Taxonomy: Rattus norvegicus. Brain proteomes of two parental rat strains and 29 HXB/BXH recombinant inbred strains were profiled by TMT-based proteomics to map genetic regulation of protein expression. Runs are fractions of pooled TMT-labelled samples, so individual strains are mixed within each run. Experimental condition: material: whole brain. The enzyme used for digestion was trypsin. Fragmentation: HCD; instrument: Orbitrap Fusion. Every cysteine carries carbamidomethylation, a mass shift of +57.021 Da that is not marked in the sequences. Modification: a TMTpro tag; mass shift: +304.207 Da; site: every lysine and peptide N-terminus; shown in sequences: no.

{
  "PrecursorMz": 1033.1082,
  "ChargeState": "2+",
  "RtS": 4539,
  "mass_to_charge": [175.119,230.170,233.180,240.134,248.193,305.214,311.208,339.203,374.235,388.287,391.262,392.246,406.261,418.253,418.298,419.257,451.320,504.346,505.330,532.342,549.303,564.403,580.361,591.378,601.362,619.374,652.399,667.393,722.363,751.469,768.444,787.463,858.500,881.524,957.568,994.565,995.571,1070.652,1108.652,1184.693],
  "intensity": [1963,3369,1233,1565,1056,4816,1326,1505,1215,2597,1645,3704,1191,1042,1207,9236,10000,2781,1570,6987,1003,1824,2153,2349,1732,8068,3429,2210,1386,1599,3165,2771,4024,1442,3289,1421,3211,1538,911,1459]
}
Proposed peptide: NLSPAAVINLTSEK
Conf.: confident
Matched intensity: 71%
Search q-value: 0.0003
Protein: Amyloid beta precursor protein binding family B member 2 (Apbb2, A0A8I6A9I8)
Residues: 121-134
Observed mass: 2064.202 Da
Stretches of unproven order: P4-A5
Identified fragments: 451.32 is y1+, 580.36 is y2+, 667.39 is y3+, 768.44 is y4+, 881.52 is y5+, 995.57 is y6+, 1108.65 is y7+, 419.26 is b1+, 532.34 is b2+, 619.37 is b3+, 787.46 is b5+, 858.50 is b6+, 957.57 is b7+, 1070.65 is b8+, 1184.69 is b9+, 601.36 is b3-H2O+, 391.26 is a1+, 504.35 is a2+, 591.38 is a3+, 240.13 is PAA internal, 339.20 is PAAV internal, 305.21 is intact tag